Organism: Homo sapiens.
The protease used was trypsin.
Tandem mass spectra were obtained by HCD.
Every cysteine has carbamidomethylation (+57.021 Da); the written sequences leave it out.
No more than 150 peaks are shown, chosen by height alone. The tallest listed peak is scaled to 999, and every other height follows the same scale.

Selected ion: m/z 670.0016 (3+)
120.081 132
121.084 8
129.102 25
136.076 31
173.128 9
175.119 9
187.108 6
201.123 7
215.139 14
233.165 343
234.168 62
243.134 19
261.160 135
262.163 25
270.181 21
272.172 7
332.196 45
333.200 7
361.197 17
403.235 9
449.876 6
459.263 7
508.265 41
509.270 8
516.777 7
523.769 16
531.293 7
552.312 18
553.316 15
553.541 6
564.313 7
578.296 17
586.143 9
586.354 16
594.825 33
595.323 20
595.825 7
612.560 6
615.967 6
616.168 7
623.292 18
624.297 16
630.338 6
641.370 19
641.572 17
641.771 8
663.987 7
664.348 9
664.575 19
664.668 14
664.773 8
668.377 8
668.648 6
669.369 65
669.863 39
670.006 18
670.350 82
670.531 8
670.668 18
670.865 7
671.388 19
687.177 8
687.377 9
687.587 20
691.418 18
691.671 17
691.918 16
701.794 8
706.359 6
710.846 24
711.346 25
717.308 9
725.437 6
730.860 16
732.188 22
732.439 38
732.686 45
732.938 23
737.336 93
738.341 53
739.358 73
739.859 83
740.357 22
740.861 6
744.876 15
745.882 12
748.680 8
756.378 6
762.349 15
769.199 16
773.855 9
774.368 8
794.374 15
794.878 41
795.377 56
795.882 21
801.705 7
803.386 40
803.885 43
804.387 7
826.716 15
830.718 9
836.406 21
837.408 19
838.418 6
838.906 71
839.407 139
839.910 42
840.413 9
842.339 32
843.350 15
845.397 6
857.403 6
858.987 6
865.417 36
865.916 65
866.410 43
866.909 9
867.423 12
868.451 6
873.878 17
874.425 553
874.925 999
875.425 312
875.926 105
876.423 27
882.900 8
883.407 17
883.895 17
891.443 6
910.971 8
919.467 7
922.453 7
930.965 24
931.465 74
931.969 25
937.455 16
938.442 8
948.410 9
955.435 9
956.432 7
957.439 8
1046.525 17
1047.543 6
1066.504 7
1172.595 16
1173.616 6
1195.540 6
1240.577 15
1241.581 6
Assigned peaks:
175.119	y(1) +R
361.197	y(2) +W
508.265	y(3) +F
623.292	y(4) +D
737.336	y(5) +N
836.406	y(6) +V
937.455	y(7) +T
1066.504	y(8) +E
1195.540	y(9) +E
710.846	y(11)(2+) +PK
739.358	y(12)(2+) +G
803.386	y(13)(2+) +Q
838.906	y(14)(2+) +A
874.425	y(15)(2+) +A
930.965	y(16)(2+) +I
261.160	b(2) +FI
332.196	b(3) +A
403.235	b(4) +A
531.293	b(5) +Q
1172.595	b(11)
794.374	y(13)-H2O(2+)
794.878	y(13)-NH3(2+)
865.417	y(15)-H2O(2+)
865.916	y(15)-NH3(2+)
922.453	y(16)-NH3(2+)
233.165	a(2)
670.006	prec(3+)
173.128	int(TV-CO)
201.123	int(TV)
120.081	imm. F
121.084	imm. F iso1
234.168	a(2) iso1
262.163	b(2) iso1
333.200	b(3) iso1
509.270	y(3) iso1
711.346	y(11)(2+) iso1
738.341	y(5) iso1
739.859	y(12)(2+) iso1
740.357	y(12)(2+) iso2
740.861	y(12)(2+) iso3
795.377	y(13)-NH3(2+) iso1
795.882	y(13)-NH3(2+) iso2
803.885	y(13)(2+) iso1
804.387	y(13)(2+) iso2
837.408	y(6) iso1
838.418	y(6) iso2
839.407	y(14)(2+) iso1
839.910	y(14)(2+) iso2
840.413	y(14)(2+) iso3
874.925	y(15)(2+) iso1
875.425	y(15)(2+) iso2
875.926	y(15)(2+) iso3
Call: FIAAQGPKEETVNDFWR - strong / FIAAQGPKQ(deam)ETVNDFWR - very weak
More than one sequence is compatible with the scan.
Mods: none; Formula: C92H134N24O27; Monoisotopic mass: 2006.9850 Da; Intensity explained: 72%; Bond coverage: 15 of 16; Observed mass: 2006.983 Da; Order not fixed by the main ion series: P7-K8